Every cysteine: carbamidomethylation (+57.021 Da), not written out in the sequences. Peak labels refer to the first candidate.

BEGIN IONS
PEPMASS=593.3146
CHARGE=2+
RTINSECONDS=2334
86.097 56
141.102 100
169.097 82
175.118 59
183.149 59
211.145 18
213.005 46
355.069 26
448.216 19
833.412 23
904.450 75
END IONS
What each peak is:
y1 +R: 175.12
y4 +GTD: 448.22
y8: 833.41
y9 +A: 904.45
b2 +AP: 169.10
a2: 141.10
internal-PL-28: 183.15
internal-PL: 211.15
L/I immonium: 86.10
Call: APLAGNTIGTDR
Conf.: probable
Competing matches: -
Modified residues: none
Molecular formula: C49H84N16O18
Theoretical neutral mass: 1184.6149 Da
Precursor mass error: -0.3 ppm
Backbone bonds with an ion: 5 of 11
Order not fixed by the main ion series: A1-P2, G5-I8, G9-D11

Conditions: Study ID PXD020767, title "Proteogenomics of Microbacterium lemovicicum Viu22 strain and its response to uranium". Species of origin: Microbacterium sp. LEw-1055. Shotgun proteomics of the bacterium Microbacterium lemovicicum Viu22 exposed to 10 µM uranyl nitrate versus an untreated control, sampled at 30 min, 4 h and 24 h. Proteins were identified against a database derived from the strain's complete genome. Peptides were generated by digestion with trypsin. The instrument used was Q Exactive HF.